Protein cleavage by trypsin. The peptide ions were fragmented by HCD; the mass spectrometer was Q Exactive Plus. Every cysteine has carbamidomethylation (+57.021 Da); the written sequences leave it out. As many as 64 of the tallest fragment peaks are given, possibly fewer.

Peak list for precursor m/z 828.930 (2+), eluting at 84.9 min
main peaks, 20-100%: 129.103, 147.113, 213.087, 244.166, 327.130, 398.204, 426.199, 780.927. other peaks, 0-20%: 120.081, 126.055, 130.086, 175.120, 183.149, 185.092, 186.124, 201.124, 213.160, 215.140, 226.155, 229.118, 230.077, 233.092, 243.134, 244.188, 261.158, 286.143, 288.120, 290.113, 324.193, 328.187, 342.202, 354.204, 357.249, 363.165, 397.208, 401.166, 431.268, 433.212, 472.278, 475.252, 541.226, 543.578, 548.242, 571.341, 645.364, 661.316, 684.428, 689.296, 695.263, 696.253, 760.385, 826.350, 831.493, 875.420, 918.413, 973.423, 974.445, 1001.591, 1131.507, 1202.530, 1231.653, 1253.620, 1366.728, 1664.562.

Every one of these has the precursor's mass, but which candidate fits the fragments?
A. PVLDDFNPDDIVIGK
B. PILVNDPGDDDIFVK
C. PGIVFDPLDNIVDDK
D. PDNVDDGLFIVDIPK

Candidate D. Matched b and y fragment ions: 1 for A, 1 for B, 1 for C and 15 for D.

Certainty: near certain
Labelled peaks: 147.113 (y1); 244.166 (y2); 357.249 (y3); 472.278 (y4); 571.341 (y5); 684.428 (y6); 831.493 (y7); 1001.591 (y9); 1231.653 (y11); 213.087 (b2); 327.130 (b3); 426.199 (b4); 541.226 (b5); 826.350 (b8); 973.423 (b9); 129.103 (y1-H2O); 130.086 (y1-NH3); 226.155 (y2-H2O); 695.263 (b7-H2O); 696.253 (b7-NH3); 185.092 (a2); 398.204 (a4); 201.124 (internal DI-CO); 213.160 (internal IV); 229.118 (internal DI); 230.077 (internal DN); 261.158 (internal LF); 328.187 (internal IVD); 401.166 (internal DDGL); 431.268 (internal GLFI); 475.252 (internal FIVD); 120.081 (imm F)